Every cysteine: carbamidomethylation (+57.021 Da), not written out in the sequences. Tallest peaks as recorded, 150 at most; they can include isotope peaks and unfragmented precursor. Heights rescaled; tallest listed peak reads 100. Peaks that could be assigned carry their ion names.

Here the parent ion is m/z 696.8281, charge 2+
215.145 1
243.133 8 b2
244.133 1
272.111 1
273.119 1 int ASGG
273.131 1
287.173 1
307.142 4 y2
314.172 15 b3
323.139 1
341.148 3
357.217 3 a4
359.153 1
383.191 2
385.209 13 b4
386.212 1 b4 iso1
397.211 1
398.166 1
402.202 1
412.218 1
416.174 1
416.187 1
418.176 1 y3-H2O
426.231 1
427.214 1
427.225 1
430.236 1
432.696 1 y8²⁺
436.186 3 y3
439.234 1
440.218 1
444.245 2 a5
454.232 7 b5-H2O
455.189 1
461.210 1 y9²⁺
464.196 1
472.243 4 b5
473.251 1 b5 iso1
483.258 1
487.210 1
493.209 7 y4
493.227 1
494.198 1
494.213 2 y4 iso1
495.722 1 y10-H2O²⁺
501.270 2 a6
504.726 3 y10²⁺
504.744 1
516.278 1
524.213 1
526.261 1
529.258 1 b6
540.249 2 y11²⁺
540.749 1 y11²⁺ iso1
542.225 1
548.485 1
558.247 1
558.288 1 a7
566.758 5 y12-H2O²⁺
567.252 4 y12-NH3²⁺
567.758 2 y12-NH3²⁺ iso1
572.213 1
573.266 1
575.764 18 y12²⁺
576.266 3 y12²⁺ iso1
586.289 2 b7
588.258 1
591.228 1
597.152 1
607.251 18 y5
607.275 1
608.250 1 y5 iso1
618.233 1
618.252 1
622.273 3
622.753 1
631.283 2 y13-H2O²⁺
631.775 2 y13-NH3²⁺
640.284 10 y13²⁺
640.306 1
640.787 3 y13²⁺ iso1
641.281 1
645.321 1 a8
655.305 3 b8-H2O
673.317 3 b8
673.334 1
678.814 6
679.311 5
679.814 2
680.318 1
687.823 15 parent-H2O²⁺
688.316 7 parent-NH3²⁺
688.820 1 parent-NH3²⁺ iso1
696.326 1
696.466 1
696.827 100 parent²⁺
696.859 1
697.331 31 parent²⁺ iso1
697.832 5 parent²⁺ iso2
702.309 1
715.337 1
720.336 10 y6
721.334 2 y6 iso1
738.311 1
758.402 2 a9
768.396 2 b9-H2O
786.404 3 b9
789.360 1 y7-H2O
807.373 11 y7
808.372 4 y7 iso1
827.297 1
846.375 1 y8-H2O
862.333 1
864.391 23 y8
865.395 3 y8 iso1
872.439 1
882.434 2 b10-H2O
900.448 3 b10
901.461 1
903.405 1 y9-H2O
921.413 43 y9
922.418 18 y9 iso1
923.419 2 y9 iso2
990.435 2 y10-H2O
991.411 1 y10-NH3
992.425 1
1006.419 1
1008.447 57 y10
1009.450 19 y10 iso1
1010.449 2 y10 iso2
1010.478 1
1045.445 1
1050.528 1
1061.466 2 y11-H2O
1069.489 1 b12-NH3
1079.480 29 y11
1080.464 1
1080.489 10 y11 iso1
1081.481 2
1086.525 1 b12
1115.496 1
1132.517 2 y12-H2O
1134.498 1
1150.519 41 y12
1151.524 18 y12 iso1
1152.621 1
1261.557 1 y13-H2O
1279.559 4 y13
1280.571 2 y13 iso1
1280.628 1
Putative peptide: IEAASGGSINGECK
Assignment confidence: high
Other contenders: none
Theoretical neutral mass: 1391.6351 Da; Precursor error: +4.7 ppm; Share of listed intensity explained: 89%; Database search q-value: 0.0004

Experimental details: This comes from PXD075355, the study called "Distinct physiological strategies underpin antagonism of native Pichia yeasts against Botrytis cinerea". Species in the dataset: Pichia kudriavzevii and Pichia kluyveri. Experimental condition: material: cells from culture; treatment: mono-culture. The protein sample was treated with trypsin for digestion. What were the spectra measured on? timsTOF Pro.